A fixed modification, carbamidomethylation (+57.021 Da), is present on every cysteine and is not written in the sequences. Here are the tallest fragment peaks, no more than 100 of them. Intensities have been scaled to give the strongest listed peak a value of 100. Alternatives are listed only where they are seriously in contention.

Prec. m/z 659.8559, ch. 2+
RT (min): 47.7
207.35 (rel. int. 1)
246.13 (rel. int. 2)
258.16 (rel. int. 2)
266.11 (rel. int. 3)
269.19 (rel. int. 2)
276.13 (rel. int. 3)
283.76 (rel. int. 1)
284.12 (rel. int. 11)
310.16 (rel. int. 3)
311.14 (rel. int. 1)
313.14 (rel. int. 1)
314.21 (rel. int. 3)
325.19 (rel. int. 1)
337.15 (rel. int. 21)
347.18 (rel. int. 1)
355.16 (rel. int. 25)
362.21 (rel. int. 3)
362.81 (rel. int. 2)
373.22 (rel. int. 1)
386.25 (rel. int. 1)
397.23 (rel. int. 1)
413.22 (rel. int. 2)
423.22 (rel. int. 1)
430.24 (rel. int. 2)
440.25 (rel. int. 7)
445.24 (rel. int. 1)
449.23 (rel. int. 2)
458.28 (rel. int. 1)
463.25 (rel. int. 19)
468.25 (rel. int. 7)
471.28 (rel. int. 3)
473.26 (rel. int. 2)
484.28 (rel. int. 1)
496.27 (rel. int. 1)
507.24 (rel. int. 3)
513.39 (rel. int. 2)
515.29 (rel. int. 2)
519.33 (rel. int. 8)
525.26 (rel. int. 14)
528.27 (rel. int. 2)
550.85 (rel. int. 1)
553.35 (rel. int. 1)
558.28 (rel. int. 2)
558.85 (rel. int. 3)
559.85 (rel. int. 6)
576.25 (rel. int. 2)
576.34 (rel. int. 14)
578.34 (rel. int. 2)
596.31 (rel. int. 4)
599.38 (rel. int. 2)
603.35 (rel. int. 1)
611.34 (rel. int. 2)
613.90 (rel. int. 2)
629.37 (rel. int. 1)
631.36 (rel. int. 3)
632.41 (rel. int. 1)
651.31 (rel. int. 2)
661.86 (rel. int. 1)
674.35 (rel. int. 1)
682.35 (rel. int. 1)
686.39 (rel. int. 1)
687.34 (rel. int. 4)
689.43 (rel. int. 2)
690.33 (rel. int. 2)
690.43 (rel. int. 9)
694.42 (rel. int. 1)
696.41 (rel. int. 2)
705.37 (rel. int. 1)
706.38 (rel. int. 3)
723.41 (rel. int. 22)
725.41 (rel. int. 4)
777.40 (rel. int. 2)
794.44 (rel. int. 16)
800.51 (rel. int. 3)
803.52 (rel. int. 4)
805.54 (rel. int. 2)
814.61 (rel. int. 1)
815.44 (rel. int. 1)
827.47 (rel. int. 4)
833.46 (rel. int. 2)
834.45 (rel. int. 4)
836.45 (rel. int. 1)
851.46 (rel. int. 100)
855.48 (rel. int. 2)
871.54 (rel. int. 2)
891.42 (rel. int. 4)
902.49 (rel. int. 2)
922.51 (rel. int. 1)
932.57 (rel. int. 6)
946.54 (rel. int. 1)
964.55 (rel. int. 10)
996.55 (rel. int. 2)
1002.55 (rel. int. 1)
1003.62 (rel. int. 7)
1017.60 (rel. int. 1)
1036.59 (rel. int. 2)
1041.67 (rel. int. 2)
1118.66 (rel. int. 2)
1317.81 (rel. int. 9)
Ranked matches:
#1 (pyro)-QATALGAFITSQK (confidence 0.99)
PTMs: cyclisation to pyroglutamate on the N-terminus | Formula: C59H95N15O19 | Monoisotopic mass: 1317.6929 Da | Intensity explained: 61% | Cleavages seen: 8 of 12 | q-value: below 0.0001 | Measured neutral mass: 1317.697 Da | Residues whose order the peaks leave open: Q1-T3, S11-K13
Interpreted peaks:
ion	m/z
y3	362.21
y4	463.25
y5	576.34
y6	723.41
y7	794.44
y8	851.46
y9	964.55
b3	284.12
b4	355.16
b5	468.25
b6	525.26
b7	596.31
y4-18	445.24
y6-17	706.38
y7-17	777.40
y8-18	833.46
y9-18	946.54
b3-18	266.11
b4-18	337.15
a5	440.25
int(GAF)	276.13
Probable co-eluting peptide: SLLAELGLPFKK (2+), giving b3 314.21, y4 519.33, y5 632.41, y6 689.43

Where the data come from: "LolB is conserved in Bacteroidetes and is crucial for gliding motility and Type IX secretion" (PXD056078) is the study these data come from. The sample originates from Flavobacterium johnsoniae. Digest: trypsin. Instrument | timsTOF Pro.